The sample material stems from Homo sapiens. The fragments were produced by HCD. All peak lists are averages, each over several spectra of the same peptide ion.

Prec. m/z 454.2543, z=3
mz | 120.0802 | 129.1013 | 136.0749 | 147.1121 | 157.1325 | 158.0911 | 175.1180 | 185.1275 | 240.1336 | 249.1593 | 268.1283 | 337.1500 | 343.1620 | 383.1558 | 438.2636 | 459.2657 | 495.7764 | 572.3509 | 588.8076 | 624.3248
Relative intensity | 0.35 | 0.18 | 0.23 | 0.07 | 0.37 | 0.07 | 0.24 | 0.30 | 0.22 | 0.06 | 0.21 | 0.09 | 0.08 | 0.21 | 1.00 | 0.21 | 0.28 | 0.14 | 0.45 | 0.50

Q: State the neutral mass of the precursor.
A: Evaluating 3 × (m/z − 1.00728) gives 1359.741 Da.

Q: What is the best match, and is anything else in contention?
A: LKEDFRLHFR (almost certain)

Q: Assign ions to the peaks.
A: 175.1180 y1, 459.2657 y3, 572.3509 y4, 438.2636 y6++, 495.7764 y7++, 624.3248 y9++, 158.0911 y1-NH3, 120.0802 imm(F)